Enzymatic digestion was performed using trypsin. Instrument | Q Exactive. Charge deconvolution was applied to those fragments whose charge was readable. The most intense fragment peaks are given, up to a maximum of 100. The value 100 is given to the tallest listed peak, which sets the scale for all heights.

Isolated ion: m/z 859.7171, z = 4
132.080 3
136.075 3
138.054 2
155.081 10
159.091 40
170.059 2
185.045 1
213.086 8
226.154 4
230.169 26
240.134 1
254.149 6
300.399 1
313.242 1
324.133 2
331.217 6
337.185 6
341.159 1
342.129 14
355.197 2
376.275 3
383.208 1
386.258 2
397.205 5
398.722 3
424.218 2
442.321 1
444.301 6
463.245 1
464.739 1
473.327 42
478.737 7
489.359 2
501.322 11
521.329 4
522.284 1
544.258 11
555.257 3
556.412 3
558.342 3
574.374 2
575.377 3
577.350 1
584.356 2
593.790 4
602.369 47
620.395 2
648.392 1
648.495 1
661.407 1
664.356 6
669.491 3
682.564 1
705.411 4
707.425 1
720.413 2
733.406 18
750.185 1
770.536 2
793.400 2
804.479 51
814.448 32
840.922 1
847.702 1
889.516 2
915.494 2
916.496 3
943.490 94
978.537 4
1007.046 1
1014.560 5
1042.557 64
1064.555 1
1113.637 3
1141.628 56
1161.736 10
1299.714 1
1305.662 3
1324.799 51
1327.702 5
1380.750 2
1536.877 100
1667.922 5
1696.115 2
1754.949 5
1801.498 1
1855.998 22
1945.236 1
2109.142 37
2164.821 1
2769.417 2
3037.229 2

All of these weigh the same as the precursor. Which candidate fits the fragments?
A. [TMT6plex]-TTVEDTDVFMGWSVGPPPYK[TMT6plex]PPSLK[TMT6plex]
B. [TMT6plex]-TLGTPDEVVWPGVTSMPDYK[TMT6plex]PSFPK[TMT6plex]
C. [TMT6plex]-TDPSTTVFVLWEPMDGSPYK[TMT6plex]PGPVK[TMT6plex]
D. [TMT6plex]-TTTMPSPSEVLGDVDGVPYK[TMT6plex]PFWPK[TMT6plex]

Result: B, [TMT6plex]-TLGTPDEVVWPGVTSMPDYK[TMT6plex]PSFPK[TMT6plex]. The b and y ion matches total 3 for A, 22 for B, 2 for C and 4 for D.

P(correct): 0.99
Ion assignments:
136.075,imm. Y
155.081,internal PG
159.091,imm. W
213.086,internal PD
230.169,tag ion
254.149,internal PGV
331.217,b1
341.159,internal WPG
342.129,internal PDE
355.197,internal PGVT
376.275,y1
383.208,internal VWP
444.301,b2
473.327,y2
501.322,b3
521.329,internal YK[TMT6plex]
574.374,a4
584.356,b4-H2O
602.369,b4
620.395,y3
705.411,internal YK[TMT6plex]PS
707.425,y4
720.413,y8++
733.406,internal PDYK[TMT6plex]
804.479,y5
814.448,b6
915.494,a7
943.490,b7
1014.560,a8
1042.557,b8
1113.637,a9
1141.628,b9
1161.736,y6
1299.714,a10
1324.799,y7
1327.702,b10
1536.877,y9
1667.922,y10
1754.949,y11
1855.998,y12
2109.142,y15